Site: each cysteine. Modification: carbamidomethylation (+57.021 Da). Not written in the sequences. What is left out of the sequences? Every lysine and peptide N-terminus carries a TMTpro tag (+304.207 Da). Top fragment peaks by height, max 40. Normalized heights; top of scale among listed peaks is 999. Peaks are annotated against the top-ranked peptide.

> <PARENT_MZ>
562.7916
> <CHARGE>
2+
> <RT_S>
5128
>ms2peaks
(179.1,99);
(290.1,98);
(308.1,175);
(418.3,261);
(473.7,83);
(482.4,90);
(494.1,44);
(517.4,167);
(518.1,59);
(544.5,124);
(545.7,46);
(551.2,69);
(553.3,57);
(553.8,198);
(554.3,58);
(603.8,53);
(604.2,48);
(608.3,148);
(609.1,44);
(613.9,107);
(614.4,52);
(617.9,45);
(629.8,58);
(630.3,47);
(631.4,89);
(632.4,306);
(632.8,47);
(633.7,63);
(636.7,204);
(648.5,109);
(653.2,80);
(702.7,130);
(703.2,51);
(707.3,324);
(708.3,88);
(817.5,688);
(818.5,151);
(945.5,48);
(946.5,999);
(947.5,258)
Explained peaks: 946.5 b6 | 817.5 b5 | 707.3 y6 | 418.3 b1 | 947.5 b6 iso1 | 553.8 prec-H2O++ | 308.1 y2 | 517.4 b2 | 818.5 b5 iso1 | 608.3 y5 | 179.1 y1 | 290.1 y2-H2O | 631.4 b4 | 708.3 y6 iso1 | 551.2 y4 | 614.4 b4-NH3 | 494.1 y3 | 609.1 y5 iso1
Top hit: IVGGWEC
ID confidence: 0.99
Could also be: none close
Mods: only the fixed ones
Calculated monoisotopic mass: 1123.5657 Da
Error: +2.6 ppm
Bond coverage: 6 of 6
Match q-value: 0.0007
Measured neutral mass: 1123.569 Da
Peptide ends: one end was not made by the enzyme
Order taken from the database: none

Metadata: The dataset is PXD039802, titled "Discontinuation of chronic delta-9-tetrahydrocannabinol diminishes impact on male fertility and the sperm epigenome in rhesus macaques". The sample was taken from Macaca mulatta. Sample details: run type: fraction series; material: seminal fluid; mixed conditions: pre-THC, moderate THC, heavy THC and post-discontinuation samples plus pooled reference. enzyme=trypsin. Source instrument: Orbitrap Fusion. Fragment tolerance: 0.5 m/z.